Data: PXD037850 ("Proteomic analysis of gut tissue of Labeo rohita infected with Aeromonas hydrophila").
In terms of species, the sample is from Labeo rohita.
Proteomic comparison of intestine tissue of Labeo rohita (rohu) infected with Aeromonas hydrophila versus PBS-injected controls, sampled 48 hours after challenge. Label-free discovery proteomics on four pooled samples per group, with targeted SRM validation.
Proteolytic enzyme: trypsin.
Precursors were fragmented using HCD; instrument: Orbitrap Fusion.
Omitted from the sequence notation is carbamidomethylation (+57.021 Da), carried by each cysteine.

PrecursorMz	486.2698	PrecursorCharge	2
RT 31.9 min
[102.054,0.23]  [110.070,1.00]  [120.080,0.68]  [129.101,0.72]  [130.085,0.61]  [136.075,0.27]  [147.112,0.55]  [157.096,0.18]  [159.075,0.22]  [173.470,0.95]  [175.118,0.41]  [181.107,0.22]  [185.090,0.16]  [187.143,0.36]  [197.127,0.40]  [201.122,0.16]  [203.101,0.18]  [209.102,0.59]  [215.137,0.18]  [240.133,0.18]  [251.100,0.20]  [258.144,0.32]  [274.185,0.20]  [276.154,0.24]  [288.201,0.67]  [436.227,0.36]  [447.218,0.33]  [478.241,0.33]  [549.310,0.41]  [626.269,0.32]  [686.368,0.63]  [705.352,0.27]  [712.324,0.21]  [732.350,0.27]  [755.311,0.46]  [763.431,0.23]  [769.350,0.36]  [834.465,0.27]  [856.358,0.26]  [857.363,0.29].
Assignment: HAVQLFEK
Estimated probability: 99%
Alternatives: nothing close
Molecular formula: C45H70N12O12
Monoisotopic mass: 970.5236 Da
Precursor mass error: +1.5 ppm
Bonds covered: 6 of 7
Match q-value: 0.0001
Protein match: Signal recognition particle receptor subunit alpha (H4Q32_014262, A0ABQ8LTB8)
Location: 515-522
Organism: Labeo rohita
Order not shown by the fragments: V3-Q4
Peaks accounted for:
- immonium E, 102.054
- immonium H, 110.070
- immonium F, 120.080
- y1-H2O, 129.101
- y1-NH3, 130.085
- y1, 147.112
- a2, 181.107
- b2, 209.102
- y2-H2O, 258.144
- y2, 276.154
- b4, 436.227
- b5, 549.310
- y6, 763.431
- y7, 834.465